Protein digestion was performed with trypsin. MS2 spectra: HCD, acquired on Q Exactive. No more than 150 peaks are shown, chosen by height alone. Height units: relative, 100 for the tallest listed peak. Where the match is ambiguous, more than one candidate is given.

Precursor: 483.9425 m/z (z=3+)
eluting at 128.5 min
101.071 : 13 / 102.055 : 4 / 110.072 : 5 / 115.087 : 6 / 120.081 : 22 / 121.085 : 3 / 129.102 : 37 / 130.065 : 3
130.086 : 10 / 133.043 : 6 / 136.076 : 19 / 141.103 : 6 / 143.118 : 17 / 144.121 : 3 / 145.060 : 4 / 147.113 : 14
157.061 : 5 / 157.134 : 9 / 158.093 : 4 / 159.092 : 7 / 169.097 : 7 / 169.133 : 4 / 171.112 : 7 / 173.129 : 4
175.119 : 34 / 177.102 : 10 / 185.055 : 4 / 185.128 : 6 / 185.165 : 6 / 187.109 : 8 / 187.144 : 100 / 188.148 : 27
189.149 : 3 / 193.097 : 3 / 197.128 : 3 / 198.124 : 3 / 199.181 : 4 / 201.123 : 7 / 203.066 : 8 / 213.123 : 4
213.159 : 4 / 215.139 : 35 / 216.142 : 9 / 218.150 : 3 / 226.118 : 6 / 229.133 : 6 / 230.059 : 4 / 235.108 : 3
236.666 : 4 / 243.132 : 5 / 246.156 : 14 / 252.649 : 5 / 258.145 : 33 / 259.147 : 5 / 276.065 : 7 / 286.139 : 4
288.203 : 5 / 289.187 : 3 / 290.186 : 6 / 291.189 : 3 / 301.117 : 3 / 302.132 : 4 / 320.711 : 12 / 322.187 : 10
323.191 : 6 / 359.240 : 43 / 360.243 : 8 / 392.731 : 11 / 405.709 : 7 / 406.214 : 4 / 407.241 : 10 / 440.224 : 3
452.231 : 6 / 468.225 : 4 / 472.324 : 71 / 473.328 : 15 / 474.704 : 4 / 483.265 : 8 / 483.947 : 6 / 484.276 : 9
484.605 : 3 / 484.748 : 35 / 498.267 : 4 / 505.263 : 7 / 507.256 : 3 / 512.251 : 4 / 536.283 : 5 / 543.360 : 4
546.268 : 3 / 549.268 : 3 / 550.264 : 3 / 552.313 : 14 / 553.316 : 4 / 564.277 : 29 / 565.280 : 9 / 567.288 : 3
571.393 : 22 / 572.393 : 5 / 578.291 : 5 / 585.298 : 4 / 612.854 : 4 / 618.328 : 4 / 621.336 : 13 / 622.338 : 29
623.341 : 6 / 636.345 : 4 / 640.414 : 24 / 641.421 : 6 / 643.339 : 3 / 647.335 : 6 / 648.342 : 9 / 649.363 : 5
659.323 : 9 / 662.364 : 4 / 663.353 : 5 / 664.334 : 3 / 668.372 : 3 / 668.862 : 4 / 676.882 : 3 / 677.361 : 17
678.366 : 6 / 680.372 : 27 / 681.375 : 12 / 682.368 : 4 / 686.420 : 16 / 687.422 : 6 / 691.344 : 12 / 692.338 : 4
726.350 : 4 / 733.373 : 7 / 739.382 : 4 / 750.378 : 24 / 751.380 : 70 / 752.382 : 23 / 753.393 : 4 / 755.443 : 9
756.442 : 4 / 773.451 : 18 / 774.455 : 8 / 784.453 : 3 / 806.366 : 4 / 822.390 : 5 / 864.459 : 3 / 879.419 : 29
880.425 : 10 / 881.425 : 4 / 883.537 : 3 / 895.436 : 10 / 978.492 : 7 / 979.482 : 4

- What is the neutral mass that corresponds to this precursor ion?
  It comes to 1448.806 Da, via (m/z − 1.00728) × 3.

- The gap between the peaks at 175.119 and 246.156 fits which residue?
  The gap equals 71.037 and corresponds to alanine (A), which has a residue mass of 71.037.

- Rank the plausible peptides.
  - KYGSAGISDVLIAR 0.99

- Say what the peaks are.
  - 136.076: immonium Y
- 158.093: y1-17
- 175.119: y1
- 229.133: y2-17
- 236.666: y4^2+
- 246.156: y2
- 258.145: internal-GIS
- 259.147: internal-GIS iso1
- 359.240: y3
- 360.243: y3 iso1
- 472.324: y4
- 473.328: y4 iso1
- 507.256: b5
- 536.283: a6
- 546.268: b6-18
- 564.277: b6
- 565.280: b6 iso1
- 571.393: y5
- 572.393: y5 iso1
- 649.363: a7
- 677.361: b7
- 678.366: b7 iso1
- 686.420: y6
- 687.422: y6 iso1
- 755.443: y7-18
- 756.442: y7-18 iso1
- 773.451: y7
- 774.455: y7 iso1
- 879.419: b9
- 880.425: b9 iso1
- 881.425: b9 iso2
- 978.492: b10

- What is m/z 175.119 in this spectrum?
  The m/z 175.119 peak is y1, meaning the last residue (R), charge 1+.

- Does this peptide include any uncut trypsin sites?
  Count: 1. Location: after K1.

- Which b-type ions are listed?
  b5, b6, b7, b9 and b10.